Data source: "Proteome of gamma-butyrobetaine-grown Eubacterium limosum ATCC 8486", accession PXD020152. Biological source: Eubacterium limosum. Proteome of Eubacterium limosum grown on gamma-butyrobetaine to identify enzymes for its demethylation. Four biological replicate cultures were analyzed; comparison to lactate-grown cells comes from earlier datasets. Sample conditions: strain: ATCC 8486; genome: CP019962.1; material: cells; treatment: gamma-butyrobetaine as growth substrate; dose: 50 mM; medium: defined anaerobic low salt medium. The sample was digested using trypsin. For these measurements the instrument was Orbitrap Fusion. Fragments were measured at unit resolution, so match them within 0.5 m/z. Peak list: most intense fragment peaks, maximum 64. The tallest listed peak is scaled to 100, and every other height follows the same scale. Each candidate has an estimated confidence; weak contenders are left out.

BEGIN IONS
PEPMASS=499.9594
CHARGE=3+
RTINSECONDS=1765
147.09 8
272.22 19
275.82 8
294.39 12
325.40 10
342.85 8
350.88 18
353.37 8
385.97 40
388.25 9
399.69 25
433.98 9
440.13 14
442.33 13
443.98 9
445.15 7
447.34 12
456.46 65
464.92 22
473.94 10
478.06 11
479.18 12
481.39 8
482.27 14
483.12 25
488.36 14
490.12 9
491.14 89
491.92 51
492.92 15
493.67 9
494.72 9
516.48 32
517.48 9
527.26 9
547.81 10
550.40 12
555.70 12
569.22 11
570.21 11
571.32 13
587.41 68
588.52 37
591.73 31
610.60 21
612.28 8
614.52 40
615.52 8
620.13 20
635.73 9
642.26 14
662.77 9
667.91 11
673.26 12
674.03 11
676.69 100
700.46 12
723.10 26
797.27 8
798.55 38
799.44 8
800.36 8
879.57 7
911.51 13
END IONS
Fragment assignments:
ion	m/z
y1 +K	147.09
y3 +QI	388.25
y4 +Q	516.48
y5 +A	587.41
y5²⁺	294.39
y6 +L	700.46
y6²⁺	350.88
y8²⁺ +DA	443.98
b6	612.28
b8 +DA	798.55
b8²⁺	399.69
b9 +L	911.51
b9²⁺	456.46
b12²⁺ +AQQ	620.13
b13²⁺ +I	676.69
b4-NH3	353.37
b5-H2O	481.39
y4+i	517.48
b8+i	799.44
Assignment: KAVAELDALAQQIK
How sure: firm, 99%
Elemental formula: C66H116N18O21; Theoretical neutral mass: 1496.8562 Da; Backbone bonds with an ion: 7 of 13; Residues whose order the peaks leave open: K1-L6, D7-A8